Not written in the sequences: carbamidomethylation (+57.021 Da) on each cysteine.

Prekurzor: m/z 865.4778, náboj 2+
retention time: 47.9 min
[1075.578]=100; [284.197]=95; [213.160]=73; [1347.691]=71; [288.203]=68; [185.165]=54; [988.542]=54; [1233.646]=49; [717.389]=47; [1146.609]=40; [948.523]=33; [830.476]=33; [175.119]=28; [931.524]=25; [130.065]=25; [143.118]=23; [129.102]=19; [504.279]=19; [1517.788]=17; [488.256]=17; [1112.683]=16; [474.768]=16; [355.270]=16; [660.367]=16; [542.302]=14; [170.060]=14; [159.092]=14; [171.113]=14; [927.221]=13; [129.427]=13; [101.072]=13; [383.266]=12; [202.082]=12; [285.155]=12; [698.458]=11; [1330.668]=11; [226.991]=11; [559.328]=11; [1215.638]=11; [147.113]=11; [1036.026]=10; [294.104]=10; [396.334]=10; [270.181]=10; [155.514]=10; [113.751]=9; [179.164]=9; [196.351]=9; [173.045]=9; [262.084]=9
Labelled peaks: 1075.58 = y11, 284.20 = b3, 213.16 = b2, 1347.69 = y14, 288.20 = y2, 185.17 = a2, 988.54 = y10, 1233.65 = y13, 717.39 = y7, 1146.61 = y12, 830.48 = y8, 175.12 = y1, 931.52 = y9, 143.12 = internal VA-CO, 504.28 = y4, 1517.79 = y16, 355.27 = a4, 660.37 = y6, 171.11 = internal VA, 383.27 = b4, 202.08 = internal NS, 285.16 = internal AVN, 1330.67 = y14-NH3, 1215.64 = y13-H2O, 270.18 = internal VAV
Match: LVAVNSASGTLGGVTDLR
Match confidence: 99%
Also possible: none in contention
Mods: none | Formula: C73H128N22O26 | Calculated monoisotopic mass: 1728.9370 Da | Taxon: Mycobacterium tuberculosis | Residues the ladder does not order: L1-V2, G13-V14, T15-D16

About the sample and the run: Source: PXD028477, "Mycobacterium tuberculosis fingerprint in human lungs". The study covers Homo sapiens and Mycobacterium tuberculosis H37Rv. Conditions of this sample: material: exhaled breath condensate; extract: total protein, trypsin digest. enzyme=trypsin. Spectrometer: Q Exactive HF-X.